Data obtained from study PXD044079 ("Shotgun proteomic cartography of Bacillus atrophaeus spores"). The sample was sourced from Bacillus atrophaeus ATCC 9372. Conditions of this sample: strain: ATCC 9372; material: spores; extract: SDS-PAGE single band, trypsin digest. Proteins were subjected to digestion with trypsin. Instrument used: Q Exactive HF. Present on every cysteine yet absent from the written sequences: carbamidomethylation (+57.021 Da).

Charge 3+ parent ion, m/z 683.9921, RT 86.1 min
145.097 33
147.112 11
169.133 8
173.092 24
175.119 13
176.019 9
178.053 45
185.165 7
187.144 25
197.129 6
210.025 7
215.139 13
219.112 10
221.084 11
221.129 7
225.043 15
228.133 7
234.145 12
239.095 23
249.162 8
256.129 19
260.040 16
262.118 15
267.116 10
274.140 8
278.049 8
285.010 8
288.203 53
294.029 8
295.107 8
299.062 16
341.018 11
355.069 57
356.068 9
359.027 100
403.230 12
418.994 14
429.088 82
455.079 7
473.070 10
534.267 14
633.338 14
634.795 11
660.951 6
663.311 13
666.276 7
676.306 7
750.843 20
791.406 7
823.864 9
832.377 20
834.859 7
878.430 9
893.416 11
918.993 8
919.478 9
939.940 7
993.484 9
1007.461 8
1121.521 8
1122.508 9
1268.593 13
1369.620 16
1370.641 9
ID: TATIYMTFENSKEWNSK (prob. 0.99)
Modifications: none | Formula: C91H136N22O30S | Intensity explained: 24% | Bond coverage: 12 of 16 | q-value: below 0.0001 | Protein: Spore coat protein GerQ (BATR1942_16855, A0ABM5M289) | Neutral mass: 2048.954 Da
Fragment assignments:
  145.097 a2
  147.112 y1
  173.092 b2
  234.145 y2
  256.129 b3-H2O
  274.140 b3
  534.267 y4
  634.795 y10^2
  663.311 y5
  750.843 y12^2
  791.406 y6
  823.864 y13-NH3^2
  832.377 y13^2
  878.430 y7
  1121.521 y9
  1268.593 y10
  1370.641 b12-NH3